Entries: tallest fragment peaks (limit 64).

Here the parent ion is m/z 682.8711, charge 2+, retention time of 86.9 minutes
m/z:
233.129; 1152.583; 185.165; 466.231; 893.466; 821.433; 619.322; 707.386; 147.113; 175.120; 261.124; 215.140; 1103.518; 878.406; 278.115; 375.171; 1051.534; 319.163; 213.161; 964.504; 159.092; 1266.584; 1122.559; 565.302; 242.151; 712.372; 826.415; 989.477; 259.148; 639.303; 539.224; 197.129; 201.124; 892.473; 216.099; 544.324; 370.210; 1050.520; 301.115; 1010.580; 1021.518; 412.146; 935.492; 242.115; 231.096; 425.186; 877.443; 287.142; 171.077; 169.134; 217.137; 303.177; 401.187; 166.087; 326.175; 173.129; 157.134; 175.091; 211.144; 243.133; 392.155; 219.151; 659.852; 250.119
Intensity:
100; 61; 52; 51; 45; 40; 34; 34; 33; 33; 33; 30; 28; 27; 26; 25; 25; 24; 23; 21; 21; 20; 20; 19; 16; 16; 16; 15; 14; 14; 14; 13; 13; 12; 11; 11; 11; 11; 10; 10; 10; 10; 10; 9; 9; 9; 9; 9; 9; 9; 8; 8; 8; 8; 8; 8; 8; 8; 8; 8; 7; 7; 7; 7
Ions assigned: 175.120: y1 +R, 303.177: y3 +GA, 544.324: y5 +QL, 707.386: y6 +Y, 893.466: y7 +W, 964.504: y8 +A, 1051.534: y9 +S, 1152.583: y10 +T, 213.161: b2 +LV, 185.165: a2, 242.151: internal-LGA, 370.210: internal-QLGA, 159.092: Imm-W
Best candidate: LVTSAWYQLGAR (prob. 0.99)
PTMs: none
Elemental formula: C63H97N17O17
Precursor mass error: +2.1 ppm
Intensity explained: 29%
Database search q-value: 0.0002
From protein: Protein hook (A0A8R2QRQ5)
Observed mass: 1363.728 Da
Residues the ladder does not order: L1-V2, Q8-L9, G10-A11
Likely also present: PYNYNFVFGDK, charge 2, m/z 682.32; its peaks: 147.113: y1, 261.124: b2, 319.163: y3, 375.171: b3, 466.231: y4, 565.302: y5, 712.372: y6, 826.415: y7, 989.477: y8, 1103.518: y9, 1266.584: y10

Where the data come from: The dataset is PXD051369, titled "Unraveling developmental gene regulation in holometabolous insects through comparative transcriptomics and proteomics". Organism of origin: Bombyx mori. The sample: material: whole animal; time: pupa, day 3 post-pupation; stage: pupa. The digesting enzyme was trypsin. Instrument: Orbitrap Exploris 480 (fragmentation by HCD).